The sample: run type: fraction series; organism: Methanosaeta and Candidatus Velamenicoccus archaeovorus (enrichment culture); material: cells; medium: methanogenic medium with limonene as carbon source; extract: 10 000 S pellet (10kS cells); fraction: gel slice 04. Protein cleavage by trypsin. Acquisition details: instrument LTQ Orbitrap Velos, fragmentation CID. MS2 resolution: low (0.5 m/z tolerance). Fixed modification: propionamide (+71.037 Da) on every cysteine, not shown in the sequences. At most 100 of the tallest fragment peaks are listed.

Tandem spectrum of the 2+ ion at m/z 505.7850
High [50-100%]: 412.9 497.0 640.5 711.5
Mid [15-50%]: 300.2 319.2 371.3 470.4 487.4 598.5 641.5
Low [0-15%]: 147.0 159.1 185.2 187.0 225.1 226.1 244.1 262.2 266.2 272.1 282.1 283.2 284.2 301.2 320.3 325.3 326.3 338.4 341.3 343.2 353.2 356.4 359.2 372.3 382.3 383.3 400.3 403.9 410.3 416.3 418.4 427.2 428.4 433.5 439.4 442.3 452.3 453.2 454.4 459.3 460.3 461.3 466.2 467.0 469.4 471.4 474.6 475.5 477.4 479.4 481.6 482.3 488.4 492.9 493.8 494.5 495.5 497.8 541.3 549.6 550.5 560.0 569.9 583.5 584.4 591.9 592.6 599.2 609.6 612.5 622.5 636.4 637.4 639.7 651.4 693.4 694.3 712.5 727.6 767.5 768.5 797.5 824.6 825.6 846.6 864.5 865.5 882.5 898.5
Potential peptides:
- ADLAGLVSHK (very strong, 99%)
Monoisotopic mass: 1009.5556 Da
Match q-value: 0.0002
Measured neutral mass: 1009.555 Da
Fragment annotation: 187.0 b2 | 266.2 y2-18 | 282.1 b3-18 | 300.2 b3 | 343.2 a4 | 371.3 y3 or b4 | 410.3 b5-18 | 412.9 y8^2 | 428.4 b5 | 452.3 y4-18 | 470.4 y4 | 471.4 y4 13C | 497.0 parent-18^2 | 541.3 b6 | 583.5 y5 | 622.5 y6-18 or b7-18 | 640.5 y6 | 641.5 y6 13C | 711.5 y7 | 712.5 y7 13C | 824.6 y8 | 825.6 y8 13C | 846.6 b9-18 | 864.5 b9 | 865.5 b9 13C